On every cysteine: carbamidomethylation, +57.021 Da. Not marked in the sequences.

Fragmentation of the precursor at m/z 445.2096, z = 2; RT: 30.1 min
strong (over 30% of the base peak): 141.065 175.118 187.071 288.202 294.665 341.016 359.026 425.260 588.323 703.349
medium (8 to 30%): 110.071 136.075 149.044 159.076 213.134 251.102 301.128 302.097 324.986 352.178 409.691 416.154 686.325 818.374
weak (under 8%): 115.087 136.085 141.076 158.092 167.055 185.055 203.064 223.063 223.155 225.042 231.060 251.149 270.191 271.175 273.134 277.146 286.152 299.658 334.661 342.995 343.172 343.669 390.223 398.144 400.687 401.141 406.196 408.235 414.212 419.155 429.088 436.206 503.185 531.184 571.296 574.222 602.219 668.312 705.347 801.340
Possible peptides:
- ADDYHLR [almost certain, 99%]
Precursor mass error: -4.9 ppm; Share of listed intensity explained: 63%; Species: Homo sapiens; Observed mass: 888.405 Da; Residues whose order the peaks leave open: none
What each peak is:
  110.071 immonium H
  136.075 immonium Y
  158.092 y1-NH3+
  159.076 a2+
  175.118 y1+
  187.071 b2+
  203.064 int DD-CO
  223.155 int HL-CO
  231.060 int DD
  251.149 int HL
  270.191 y2-H2O+
  271.175 y2-NH3+
  273.134 int YH-CO
  286.152 y4-NH3++
  288.202 y2+
  294.665 y4++
  301.128 int YH
  302.097 b3+
  343.172 y5-H2O++
  343.669 y5-NH3++
  352.178 y5++
  400.687 y6-H2O++
  408.235 y3-NH3+
  409.691 y6++
  414.212 int YHL
  416.154 int DYH
  425.260 y3+
  436.206 precursor-H2O++
  531.184 int DDYH
  571.296 y4-NH3+
  574.222 a5+
  588.323 y4+
  602.219 b5+
  686.325 y5-NH3+
  703.349 y5+
  818.374 y6+

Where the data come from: Sample origin: Homo sapiens. Fragmentation: HCD.